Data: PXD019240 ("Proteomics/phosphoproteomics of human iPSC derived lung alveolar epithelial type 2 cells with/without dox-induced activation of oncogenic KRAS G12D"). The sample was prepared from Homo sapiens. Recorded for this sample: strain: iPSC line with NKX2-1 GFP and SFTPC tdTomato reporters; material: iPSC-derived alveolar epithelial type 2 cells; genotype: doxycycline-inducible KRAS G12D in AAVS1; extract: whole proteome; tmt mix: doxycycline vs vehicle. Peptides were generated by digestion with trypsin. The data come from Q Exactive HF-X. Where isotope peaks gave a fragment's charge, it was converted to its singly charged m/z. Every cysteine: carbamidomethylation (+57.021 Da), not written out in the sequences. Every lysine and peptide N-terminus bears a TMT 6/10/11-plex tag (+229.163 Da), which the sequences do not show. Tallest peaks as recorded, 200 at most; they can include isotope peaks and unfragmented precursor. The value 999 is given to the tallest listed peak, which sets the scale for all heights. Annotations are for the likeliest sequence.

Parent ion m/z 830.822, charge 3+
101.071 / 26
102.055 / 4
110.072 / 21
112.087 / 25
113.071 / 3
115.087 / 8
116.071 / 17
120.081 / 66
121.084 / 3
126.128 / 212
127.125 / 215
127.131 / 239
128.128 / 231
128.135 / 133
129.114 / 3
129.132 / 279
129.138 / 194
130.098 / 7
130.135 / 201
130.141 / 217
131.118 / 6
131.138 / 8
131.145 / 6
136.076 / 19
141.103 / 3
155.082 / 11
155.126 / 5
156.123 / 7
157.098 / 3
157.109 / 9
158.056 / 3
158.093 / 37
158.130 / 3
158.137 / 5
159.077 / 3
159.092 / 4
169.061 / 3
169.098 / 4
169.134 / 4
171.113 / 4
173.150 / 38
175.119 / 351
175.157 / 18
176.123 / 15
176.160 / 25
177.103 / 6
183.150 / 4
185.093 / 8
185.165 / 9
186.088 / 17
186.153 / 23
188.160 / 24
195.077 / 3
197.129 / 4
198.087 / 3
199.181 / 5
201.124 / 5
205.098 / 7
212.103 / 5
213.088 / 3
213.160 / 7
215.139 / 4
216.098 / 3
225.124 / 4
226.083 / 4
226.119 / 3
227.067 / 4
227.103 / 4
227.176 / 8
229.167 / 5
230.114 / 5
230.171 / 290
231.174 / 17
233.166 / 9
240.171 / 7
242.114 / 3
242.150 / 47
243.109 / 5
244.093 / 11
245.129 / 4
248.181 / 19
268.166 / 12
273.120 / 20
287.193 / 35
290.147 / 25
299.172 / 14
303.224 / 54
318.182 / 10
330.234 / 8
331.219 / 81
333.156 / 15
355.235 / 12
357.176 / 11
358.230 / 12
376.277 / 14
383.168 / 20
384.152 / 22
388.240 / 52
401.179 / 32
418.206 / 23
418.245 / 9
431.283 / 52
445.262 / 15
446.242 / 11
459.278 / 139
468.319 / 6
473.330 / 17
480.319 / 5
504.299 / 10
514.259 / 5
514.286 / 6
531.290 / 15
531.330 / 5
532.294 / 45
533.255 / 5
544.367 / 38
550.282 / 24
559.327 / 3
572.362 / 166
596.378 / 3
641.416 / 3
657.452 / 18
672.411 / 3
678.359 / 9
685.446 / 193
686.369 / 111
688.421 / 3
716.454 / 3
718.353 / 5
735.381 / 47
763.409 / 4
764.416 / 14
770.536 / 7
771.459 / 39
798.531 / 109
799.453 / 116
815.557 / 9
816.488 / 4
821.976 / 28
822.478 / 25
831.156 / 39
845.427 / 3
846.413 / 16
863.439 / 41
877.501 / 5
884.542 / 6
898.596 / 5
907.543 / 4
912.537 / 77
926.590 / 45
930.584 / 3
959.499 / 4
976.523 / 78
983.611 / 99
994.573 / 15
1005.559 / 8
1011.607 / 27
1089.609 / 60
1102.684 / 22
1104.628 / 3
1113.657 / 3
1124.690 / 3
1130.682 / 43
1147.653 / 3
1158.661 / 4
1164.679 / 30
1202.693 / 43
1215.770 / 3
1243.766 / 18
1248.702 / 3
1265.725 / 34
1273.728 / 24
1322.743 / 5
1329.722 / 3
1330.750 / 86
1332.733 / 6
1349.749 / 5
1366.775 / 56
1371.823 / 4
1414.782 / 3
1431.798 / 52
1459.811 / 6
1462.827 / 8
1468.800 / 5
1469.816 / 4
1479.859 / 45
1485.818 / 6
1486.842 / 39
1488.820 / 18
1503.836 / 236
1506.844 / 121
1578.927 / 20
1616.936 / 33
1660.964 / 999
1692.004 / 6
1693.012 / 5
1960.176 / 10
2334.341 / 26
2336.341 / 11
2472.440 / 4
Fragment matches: 175.119 (y1 +R), 550.282 (y4 +PFM), 907.543 (y5 +K), 994.573 (y6 +S), 1164.679 (y8 +GL), 1265.725 (y9 +T), 1366.775 (y10 +T), 1479.859 (y11 +L), 1578.927 (y12 +V), 1692.004 (y13 +L), 287.193 (b1 +G), 358.230 (b2 +A), 445.262 (b3 +S), 532.294 (b4 +S), 686.369 (b6 +PG), 799.453 (b7 +I), 912.537 (b8 +L), 1011.607 (b9 +V), 1124.690 (b10 +L), 157.109 (y1-H2O), 158.093 (y1-NH3), 533.255 (y4-NH3), 1147.653 (y8-NH3), 1248.702 (y9-NH3), 1349.749 (y10-NH3), 1462.827 (y11-NH3), 514.286 (b4-H2O), 330.234 (a2), 504.299 (a4), 771.459 (a7), 884.542 (a8), 983.611 (a9), 242.114 (internal SPG), 268.166 (internal PGI), 480.319 (internal PGILV), 112.087 (imm(R-NH3)), 120.081 (imm(F)), 129.114 (imm(R)), 230.171 (tag ion), 126.128 (reporter ion), 127.125 (reporter ion), 127.131 (reporter ion), 128.128 (reporter ion), 128.135 (reporter ion), 129.132 (reporter ion), 129.138 (reporter ion), 130.135 (reporter ion), 130.141 (reporter ion), 131.138 (reporter ion), 131.145 (reporter ion), 121.084 (imm(F) iso1), 176.123 (y1 iso1), 231.174 (tag ion iso1), 1693.012 (y13 iso1)
Top hit: GASSPGILVLTTGLSKPFMR 0.99
Molecular formula: C107[13C]8H194N26[15N]2O30S | Calculated monoisotopic mass: 2489.4445 Da | Intensity explained: 47% | From protein: Rho guanine nucleotide exchange factor 7 (ARHGEF7, Q14155) | Taxon: Homo sapiens | Order not fixed by the main ion series: P5-G6, G13-L14, P17-M19